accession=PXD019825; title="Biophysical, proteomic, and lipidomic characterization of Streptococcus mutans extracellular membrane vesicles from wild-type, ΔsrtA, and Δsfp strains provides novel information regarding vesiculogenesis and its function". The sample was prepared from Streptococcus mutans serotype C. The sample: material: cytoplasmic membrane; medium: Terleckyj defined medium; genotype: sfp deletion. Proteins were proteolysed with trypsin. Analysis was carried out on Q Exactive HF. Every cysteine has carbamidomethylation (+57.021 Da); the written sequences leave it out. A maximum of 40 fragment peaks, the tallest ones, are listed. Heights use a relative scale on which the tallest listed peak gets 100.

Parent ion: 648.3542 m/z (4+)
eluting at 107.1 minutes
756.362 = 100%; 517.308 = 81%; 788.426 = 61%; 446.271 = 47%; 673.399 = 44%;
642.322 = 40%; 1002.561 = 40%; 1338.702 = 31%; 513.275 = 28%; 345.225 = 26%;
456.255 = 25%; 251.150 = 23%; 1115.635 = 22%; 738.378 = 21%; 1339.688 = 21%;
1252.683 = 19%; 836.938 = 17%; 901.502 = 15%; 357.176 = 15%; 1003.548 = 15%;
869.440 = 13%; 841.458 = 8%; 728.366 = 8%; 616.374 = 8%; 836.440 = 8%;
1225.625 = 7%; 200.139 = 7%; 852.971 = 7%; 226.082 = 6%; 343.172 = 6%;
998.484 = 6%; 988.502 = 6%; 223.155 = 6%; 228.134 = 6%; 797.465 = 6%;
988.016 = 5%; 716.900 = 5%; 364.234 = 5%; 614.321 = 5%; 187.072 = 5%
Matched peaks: b7+ (756.362) | y5+ (517.308) | y8+ (788.426) | y4+ (446.271) | y7+ (673.399) | b6+ (642.322) | y10+ (1002.561) | b12+ (1338.702) | b5+ (513.275) | y3+ (345.225) | b4+ (456.255) | internal-IH (251.150) | y11+ (1115.635) | b13++ (738.378) | y12+ (1252.683) | b15-NH3++ (836.938) | y9+ (901.502) | internal-ENL (357.176) | b8+ (869.440) | a7+ (728.366) | y6+ (616.374) | b15-H2O++ (836.440) | b11+ (1225.625) | internal-NL-CO (200.139) | y16-NH3++ (852.971) | b3+ (343.172) | b9+ (998.484) | internal-IH-CO (223.155) | internal-NL (228.134) | b18++ (988.016) | internal-LIH (364.234) | a6+ (614.321) | internal-GE (187.072)
What it could be:
  RGELGENLENLIHITIN[Deamidated]GVATGLR - very strong, 99%
Modified residues: deamidation on N17; Formula: C111H188N34O37; Intensity explained: 92%; Cleavages seen: 18 of 23; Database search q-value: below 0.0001; Taxon: Streptococcus mutans; Measured neutral mass: 2589.388 Da